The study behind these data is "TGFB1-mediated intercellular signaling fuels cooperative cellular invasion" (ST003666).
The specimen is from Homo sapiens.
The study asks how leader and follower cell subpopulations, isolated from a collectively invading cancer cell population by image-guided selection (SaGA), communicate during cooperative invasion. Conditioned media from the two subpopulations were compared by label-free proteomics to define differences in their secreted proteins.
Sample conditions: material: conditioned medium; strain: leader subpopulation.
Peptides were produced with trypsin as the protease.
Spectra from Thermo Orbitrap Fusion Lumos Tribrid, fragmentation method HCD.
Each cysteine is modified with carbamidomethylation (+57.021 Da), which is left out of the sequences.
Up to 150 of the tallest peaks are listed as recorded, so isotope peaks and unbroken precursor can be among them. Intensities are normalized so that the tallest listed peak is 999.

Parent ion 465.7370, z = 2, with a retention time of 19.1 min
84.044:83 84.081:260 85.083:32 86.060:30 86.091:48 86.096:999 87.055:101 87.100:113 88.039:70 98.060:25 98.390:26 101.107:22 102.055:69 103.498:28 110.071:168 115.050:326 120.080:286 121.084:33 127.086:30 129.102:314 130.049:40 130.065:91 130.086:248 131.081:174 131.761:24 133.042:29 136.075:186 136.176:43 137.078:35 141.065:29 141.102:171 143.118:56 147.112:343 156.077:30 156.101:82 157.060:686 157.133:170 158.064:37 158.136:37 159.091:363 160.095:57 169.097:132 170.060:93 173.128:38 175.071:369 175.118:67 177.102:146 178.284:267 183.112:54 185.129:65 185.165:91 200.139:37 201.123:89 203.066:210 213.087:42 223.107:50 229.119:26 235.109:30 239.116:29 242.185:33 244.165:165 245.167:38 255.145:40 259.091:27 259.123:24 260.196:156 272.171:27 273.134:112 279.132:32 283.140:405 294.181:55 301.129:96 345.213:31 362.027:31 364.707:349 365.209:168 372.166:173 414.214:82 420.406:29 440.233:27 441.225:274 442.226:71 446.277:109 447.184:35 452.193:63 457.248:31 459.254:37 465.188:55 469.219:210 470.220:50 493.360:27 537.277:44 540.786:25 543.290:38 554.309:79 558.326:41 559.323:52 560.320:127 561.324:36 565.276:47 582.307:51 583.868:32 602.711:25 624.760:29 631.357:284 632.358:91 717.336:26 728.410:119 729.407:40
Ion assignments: 86.096 imm(L/I) | 283.140 internal-PAN | 175.071 a2 | 159.091 imm(W) | 364.707 y6^2+ | 147.112 y1 | 129.102 y1-18 | 631.357 y5 | 84.081 imm(K-17) | 130.086 y1-17 | 203.066 b2 | 469.219 internal-PANW | 372.166 internal-ANW | 365.209 y6^2+ isotope | 260.196 y2 | 560.320 y4 | 728.410 y6 | 87.100 imm(L/I) isotope | 446.277 y3 | 87.055 imm(N) | 632.358 y5 isotope | 414.214 internal-NWL | 88.039 imm(D) | 160.095 imm(W) isotope | 582.307 internal-PANWL | 470.220 internal-PANW isotope | 729.407 y6 isotope | 543.290 y4-17 | 561.324 y4 isotope | 242.185 y2-18 | 85.083 imm(K-17) isotope | 101.107 imm(K)
Proposed peptide: SDPANWLK
Confidence: firm, 99%
Modified residues: none
Precursor mass error: -1.3 ppm
Cleavages seen: 6 of 7
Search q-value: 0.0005
Source protein: Cadherin-2 (CDH2, P19022)
Location: 538-545
Measured neutral mass: 929.459 Da
Cleavage: one end was not made by the enzyme